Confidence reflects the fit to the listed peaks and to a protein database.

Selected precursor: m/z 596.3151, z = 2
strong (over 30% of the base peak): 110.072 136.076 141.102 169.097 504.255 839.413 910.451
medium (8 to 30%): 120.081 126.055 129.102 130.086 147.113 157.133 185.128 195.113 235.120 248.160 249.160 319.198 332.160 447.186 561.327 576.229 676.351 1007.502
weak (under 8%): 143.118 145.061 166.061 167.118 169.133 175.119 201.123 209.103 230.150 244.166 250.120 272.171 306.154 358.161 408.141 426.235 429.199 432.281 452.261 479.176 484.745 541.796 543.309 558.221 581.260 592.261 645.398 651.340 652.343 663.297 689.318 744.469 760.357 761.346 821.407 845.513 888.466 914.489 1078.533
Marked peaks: 147.113 [y1 +K], 248.160 [y2 +T], 319.198 [y3 +A], 432.281 [y4 +L], 561.327 [y5 +E], 676.351 [y6 +D], 839.413 [y7 +Y], 910.451 [y8 +A], 1007.502 [y9 +P], 504.255 [y9 2+], 1078.533 [y10 +A], 185.128 [b2 +LA], 760.357 [b7], 129.102 [y1-H2O], 130.086 [y1-NH3], 230.150 [y2-H2O], 543.309 [y5-H2O], 821.407 [y7-H2O], 167.118 [b2-H2O], 157.133 [a2], 141.102 [internal-AP-CO], 169.097 [internal-AP], 332.160 [internal-PAY], 358.161 [internal-DEL], 408.141 [internal-YDE], 429.199 [internal-DELA], 447.186 [internal-PAYD], 479.176 [internal-AYDE], 576.229 [internal-PAYDE], 689.318 [internal-PAYDEL], 136.076 [Imm-Y]
Peptide candidates:
1) LAPAYDELATK (prob. 99%)
Molecular formula: C54H86N12O18
Mass error: -2.2 ppm
Intensity explained: 74%
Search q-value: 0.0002
Residues the ladder does not order: none

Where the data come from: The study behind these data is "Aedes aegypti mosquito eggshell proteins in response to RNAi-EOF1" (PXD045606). The sample under study is from Aedes aegypti aegypti. Sample details: material: eggshell from mature ovarian follicles; extract: 6 M guanidine hydrochloride extraction, gel band; time: 4 days after blood meal. Proteins were cut into peptides with trypsin. Instrument used: Q Exactive Plus.